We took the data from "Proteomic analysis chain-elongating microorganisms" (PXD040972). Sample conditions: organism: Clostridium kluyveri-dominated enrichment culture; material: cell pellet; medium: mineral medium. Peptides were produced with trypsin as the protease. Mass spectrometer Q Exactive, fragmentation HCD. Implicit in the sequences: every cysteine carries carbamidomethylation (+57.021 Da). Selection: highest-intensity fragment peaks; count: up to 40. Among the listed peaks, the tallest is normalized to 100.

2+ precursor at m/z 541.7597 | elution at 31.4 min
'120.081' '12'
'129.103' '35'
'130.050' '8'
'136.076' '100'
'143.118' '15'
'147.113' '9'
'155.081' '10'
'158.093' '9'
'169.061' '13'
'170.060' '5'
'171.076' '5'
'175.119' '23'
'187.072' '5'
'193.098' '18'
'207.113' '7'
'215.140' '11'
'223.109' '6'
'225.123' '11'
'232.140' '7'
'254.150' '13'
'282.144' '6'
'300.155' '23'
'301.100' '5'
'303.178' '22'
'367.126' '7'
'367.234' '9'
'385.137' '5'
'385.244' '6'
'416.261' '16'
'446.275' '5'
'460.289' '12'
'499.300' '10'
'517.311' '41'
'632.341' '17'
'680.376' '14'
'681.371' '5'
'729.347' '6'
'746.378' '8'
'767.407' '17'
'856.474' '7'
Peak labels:
* 136.08 = Imm-Y
* 158.09 = y1-NH3+
* 169.06 = b2-H2O+
* 175.12 = y1+
* 187.07 = b2+
* 215.14 = internal-TL
* 232.14 = y2+
* 303.18 = y3+
* 385.14 = b4-H2O+
* 416.26 = y4+
* 499.30 = y5-H2O+
* 517.31 = y5+
* 680.38 = y6+
* 767.41 = y7+
Best candidate: EGESYTLAGR
Chance of being right: 0.99
Also possible: none close
Modifications: none; Chemical formula: C45H71N13O18; Mass error: +0.8 ppm; Intensity explained: 52%; Backbone bonds with an ion: 8 of 9; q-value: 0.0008